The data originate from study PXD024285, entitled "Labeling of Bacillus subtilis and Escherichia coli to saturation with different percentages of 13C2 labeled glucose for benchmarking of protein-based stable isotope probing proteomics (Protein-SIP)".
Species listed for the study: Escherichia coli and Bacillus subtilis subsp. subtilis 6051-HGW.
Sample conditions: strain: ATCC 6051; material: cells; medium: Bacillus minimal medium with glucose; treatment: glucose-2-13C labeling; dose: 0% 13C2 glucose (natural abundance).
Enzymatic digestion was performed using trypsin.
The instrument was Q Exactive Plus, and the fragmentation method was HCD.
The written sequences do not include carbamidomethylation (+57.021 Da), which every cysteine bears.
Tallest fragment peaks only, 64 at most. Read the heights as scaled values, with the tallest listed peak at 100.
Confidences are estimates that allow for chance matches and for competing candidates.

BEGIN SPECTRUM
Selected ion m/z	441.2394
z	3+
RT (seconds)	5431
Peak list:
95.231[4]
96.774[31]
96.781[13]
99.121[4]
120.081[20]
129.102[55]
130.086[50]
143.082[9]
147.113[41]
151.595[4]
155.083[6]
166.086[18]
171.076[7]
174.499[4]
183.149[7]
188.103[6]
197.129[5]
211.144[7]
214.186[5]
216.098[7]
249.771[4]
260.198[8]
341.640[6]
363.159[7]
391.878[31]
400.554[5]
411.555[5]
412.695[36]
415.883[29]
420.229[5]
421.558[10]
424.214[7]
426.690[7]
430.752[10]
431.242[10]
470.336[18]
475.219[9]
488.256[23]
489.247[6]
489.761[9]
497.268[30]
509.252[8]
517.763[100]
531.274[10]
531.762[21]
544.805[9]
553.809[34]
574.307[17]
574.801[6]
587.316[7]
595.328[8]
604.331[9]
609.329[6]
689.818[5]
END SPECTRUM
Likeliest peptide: NTLDISAVPILK and a calcium ion in place of two protons (+37.947 Da), position not fixed by the fragments, 0.90
Precursor neutral mass: 1320.696 Da
Peaks accounted for: 147.113 (y1) | 260.198 (y2) | 470.336 (y4) | 497.268 (y9 2+) | 553.809 (y10 2+) | 604.331 (y11 2+) | 216.098 (b2) | 129.102 (y1-H2O) | 130.086 (y1-NH3) | 488.256 (y9-H2O 2+) | 544.805 (y10-H2O 2+) | 595.328 (y11-H2O 2+) | 188.103 (a2)